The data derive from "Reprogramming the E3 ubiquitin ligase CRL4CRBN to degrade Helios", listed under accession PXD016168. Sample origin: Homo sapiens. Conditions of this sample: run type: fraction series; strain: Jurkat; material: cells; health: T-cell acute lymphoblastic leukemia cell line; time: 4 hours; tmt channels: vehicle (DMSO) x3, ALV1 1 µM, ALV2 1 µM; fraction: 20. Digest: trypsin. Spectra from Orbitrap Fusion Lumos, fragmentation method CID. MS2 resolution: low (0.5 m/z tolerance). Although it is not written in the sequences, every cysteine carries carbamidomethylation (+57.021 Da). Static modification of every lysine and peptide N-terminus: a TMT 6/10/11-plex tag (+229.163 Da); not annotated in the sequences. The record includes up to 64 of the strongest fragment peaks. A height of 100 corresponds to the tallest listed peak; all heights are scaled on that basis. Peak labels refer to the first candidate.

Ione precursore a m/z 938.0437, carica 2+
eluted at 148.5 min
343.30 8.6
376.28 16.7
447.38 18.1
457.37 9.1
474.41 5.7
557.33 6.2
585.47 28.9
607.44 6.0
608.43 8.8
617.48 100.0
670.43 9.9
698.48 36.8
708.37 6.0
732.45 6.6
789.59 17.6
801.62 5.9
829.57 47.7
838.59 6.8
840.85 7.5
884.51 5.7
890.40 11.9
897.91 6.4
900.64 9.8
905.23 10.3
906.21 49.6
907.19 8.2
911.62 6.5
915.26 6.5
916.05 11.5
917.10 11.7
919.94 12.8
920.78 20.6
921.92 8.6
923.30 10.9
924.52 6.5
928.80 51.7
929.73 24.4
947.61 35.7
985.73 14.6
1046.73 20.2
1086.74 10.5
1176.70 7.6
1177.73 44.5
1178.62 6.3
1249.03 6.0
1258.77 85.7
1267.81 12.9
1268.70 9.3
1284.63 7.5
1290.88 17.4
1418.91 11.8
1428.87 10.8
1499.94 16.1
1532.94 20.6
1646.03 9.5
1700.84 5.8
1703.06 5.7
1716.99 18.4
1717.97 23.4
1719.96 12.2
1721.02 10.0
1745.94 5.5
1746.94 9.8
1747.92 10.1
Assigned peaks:
- 376.28: y1+ +K
- 447.38: y2+ +A
- 617.48: y4+ +GL
- 732.45: y5+ +N[+0.9840]
- 789.59: y6+ +G
- 947.61: y8+ +GT
- 474.41: y8++
- 1046.73: y9+ +V
- 1177.73: y10+ +M
- 1290.88: y11+ +I
- 1418.91: y12+ +Q
- 1532.94: y13+ +N
- 343.30: b1+ +L
- 457.37: b2+ +N
- 585.47: b3+ +Q
- 698.48: b4+ +I
- 829.57: b5+ +M
- 985.73: b7+ +VG
- 1086.74: b8+ +T
- 1258.77: b10+ +GN[+0.9840]
- 1428.87: b12+ +GL
- 1499.94: b13+ +A
- 911.62: b6-NH3+
- 557.33: a3+
- 801.62: a5+
- 900.64: a6+
- 1178.62: y10+ isotope
Potential peptides:
#1 LNQIMVGTGN[+0.9840]GLAK: 99%
Mods: deamidation on N10; Mass error: +1.5 ppm; Explained intensity: 58%; Backbone bonds with an ion: 12 of 13; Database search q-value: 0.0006; Protein: WD repeat-containing protein 70 (WDR70, Q9NW82); Location: 483-496; Observed mass: 1874.073 Da; Residues the ladder does not order: G11-L12